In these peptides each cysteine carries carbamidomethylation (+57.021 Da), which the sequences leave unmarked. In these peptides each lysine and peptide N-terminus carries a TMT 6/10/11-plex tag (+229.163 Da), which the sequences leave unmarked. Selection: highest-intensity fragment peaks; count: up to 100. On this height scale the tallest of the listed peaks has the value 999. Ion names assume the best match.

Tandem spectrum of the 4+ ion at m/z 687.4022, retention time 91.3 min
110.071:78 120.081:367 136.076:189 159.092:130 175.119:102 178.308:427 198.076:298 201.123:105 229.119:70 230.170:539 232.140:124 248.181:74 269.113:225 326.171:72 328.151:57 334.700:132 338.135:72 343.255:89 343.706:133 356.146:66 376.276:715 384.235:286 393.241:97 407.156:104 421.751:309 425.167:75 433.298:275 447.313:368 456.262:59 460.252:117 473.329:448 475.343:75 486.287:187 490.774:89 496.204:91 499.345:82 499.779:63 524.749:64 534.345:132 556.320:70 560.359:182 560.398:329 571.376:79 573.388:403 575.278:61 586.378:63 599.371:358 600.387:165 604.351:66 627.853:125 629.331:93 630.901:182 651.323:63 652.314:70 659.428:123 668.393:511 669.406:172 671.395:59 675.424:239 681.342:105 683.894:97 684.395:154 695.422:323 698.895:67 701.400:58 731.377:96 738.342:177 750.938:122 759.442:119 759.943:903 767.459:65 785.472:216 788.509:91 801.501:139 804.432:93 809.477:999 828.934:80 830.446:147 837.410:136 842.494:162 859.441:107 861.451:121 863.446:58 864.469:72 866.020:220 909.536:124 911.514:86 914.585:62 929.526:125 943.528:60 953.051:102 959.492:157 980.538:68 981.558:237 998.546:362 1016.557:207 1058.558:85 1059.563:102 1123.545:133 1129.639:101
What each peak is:
mz,ion
809.477,y10++
759.943,y9++
376.276,y1
230.170,intact tag
668.393,b5-H2O
573.388,y6++
447.313,y2
998.546,b9-H2O
599.371,b4
560.398,y3
695.422,y8++
675.424,y4
981.558,y14++
866.020,y11++
785.472,b6
1016.557,b9
486.287,b3
630.901,y7++
842.494,b7
929.526,b8
909.536,y12++
750.938,y9-H2O++
201.123,internal LS
953.051,y13++
1129.639,b10
731.377,internal EEDK
788.509,y5
911.514,b8-H2O
571.376,a4
229.119,internal VE
767.459,b6-H2O
586.378,internal DKL
701.400,internal DKLD
Interpretation: AQGLSVGSSLVEEDKLDLAK, probability 99%
Mods: only the fixed ones | Theoretical neutral mass: 2745.5733 Da | Error: +2.3 ppm | Matched intensity: 50% | Observed mass: 2745.580 Da | Residues whose order the peaks leave open: A1-G3, S5-V6

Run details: organism=Arabidopsis thaliana. Experimental condition: strain: Col-4; material: seedlings; genotype: wild type; medium: half-strength Murashige and Skoog, 1% sucrose, agar; fraction: 5. The protein sample was treated with trypsin for digestion. Spectra were acquired by HCD fragmentation; the instrument was Orbitrap Fusion Lumos.